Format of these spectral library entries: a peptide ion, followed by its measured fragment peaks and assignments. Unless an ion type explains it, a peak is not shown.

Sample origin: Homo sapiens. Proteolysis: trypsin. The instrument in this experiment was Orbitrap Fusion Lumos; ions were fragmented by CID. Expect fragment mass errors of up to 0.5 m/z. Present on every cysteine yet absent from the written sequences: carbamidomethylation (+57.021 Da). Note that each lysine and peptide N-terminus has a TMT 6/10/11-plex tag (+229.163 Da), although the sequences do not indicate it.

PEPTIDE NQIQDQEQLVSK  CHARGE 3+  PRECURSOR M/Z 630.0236
<pre>
(376.2 : 23) (y1)
(377.3 : 2) (y1 M+1)
(463.3 : 65) (y2)
(464.2 : 5) (y2 M+1)
(543.4 : 12) (b7++)
(562.3 : 29) (y3)
(563.4 : 4) (y3 M+1)
(585.4 : 3) (b3)
(598.3 : 13) (b8-H2O++)
(607.3 : 13) (b8++)
(663.9 : 100) (b9++)
(675.4 : 5) (y4)
(676.3 : 1) (y4 M+1)
(713.5 : 100) (b10++ or b4)
(747.9 : 7) (b11-H2O++)
(757.0 : 37) (b11++)
(956.4 : 3) (b6)
(1085.5 : 2) (b7)
(1213.6 : 1) (b8)
</pre>
Assignment confidence: 99%